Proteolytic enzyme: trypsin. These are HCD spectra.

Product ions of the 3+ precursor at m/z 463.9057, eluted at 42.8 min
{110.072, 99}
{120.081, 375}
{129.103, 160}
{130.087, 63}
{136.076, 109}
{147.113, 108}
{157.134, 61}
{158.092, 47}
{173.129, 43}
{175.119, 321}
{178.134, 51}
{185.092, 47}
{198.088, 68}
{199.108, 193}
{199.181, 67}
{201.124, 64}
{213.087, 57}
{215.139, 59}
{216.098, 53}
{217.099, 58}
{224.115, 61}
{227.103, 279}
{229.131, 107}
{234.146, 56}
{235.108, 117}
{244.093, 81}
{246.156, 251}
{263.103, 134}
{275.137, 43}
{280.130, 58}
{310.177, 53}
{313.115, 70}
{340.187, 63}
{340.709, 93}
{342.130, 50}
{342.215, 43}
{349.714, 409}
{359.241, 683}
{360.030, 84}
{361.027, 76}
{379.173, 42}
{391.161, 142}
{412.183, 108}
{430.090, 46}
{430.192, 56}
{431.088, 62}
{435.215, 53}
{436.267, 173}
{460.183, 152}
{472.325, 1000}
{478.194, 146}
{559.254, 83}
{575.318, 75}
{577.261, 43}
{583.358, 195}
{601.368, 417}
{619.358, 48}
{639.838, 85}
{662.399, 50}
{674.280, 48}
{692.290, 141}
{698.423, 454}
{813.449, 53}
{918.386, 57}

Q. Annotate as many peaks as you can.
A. 175.119 (y1), 246.156 (y2), 359.241 (y3), 472.325 (y4), 601.368 (y5), 698.423 (y6), 349.714 (y6²⁺), 813.449 (y7), 263.103 (b2), 391.161 (b3), 478.194 (b4), 577.261 (b5), 692.290 (b6), 918.386 (b8), 158.092 (y1-NH3), 229.131 (y2-NH3), 342.215 (y3-NH3), 583.358 (y5-H2O), 340.709 (y6-H2O²⁺), 460.183 (b4-H2O), 559.254 (b5-H2O), 674.280 (b6-H2O), 235.108 (a2), 185.092 (int DP-CO), 198.088 (int QS-H2O), 199.108 (int PE-CO), 213.087 (int DP), 216.098 (int QS), 227.103 (int PE), 244.093 (int DQ), 340.187 (int PEI), 342.130 (int DPE), 430.192 (int DQSV), 120.081 (immonium F)

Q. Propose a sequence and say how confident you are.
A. {"FDQSVDPEIIAR": "99%"}